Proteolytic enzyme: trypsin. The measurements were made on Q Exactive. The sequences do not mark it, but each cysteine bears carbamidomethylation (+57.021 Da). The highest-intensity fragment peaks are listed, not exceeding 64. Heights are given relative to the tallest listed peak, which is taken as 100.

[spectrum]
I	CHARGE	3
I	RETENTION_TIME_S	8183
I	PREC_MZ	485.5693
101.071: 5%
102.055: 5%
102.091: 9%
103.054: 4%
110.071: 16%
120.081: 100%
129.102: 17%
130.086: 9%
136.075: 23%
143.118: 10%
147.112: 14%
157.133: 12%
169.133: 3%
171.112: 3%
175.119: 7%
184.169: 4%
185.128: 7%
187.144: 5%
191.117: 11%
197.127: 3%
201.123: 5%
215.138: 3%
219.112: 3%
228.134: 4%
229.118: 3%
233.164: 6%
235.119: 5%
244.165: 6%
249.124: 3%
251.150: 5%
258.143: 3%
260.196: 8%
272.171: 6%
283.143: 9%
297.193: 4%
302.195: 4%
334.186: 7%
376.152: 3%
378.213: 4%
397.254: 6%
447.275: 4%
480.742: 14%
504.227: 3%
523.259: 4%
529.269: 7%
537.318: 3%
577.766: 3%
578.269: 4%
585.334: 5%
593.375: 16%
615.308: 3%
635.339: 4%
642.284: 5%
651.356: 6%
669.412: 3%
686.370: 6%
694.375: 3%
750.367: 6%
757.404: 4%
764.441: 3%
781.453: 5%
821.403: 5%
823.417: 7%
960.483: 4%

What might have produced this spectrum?
FYSPHESFEALK [almost certain, 99%]

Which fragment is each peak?
y1 at 147.11, y2 at 260.20, y6 at 694.38, y7 at 823.42, y8 at 960.48, y8^2 at 480.74, y9^2 at 529.27, y1-H2O at 129.10, y1-NH3 at 130.09, a2 at 283.14, int AL-CO at 157.13, int AL at 185.13, int PH at 235.12, imm(E) at 102.06, imm(H) at 110.07, imm(F) at 120.08, imm(Y) at 136.08

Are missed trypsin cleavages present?
None.